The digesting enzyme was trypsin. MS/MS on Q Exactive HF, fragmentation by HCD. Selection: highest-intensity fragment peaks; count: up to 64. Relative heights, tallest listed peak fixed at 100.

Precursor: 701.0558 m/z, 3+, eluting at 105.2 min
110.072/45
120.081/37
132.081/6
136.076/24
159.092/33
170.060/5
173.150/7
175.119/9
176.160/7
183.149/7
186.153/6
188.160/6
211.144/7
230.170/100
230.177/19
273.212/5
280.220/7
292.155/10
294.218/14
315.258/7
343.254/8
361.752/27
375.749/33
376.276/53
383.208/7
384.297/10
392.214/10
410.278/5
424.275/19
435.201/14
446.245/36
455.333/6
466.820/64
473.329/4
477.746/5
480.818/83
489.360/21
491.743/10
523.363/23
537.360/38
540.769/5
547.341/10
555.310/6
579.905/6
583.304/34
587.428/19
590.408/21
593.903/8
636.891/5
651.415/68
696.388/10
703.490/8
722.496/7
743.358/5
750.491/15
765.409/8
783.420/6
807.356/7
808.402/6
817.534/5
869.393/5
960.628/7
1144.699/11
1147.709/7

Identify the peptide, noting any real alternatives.
(+229.16)-TDHLSWEWNLTIK(+229.16)
Certainty: 0.99
Close rivals: n/a

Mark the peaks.
immonium H at 110.072, immonium W at 159.092, intact tag at 230.170, b3++ at 292.155, y1 at 376.276, b5-H2O++ at 383.208, b5++ at 392.214, b2 at 446.245, y2 at 489.360, b7-H2O++ at 540.769, a3 at 555.310, b3 at 583.304, y3 at 590.408, b4 at 696.388, y4 at 703.490, b5-H2O at 765.409, b5 at 783.420, y5 at 817.534

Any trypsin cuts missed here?
None were missed.

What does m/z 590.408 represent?
m/z 590.408 represents y3, namely the last 3 residues (TIK), charge 1+.

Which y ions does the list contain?
y1, y2, y3, y4 and y5.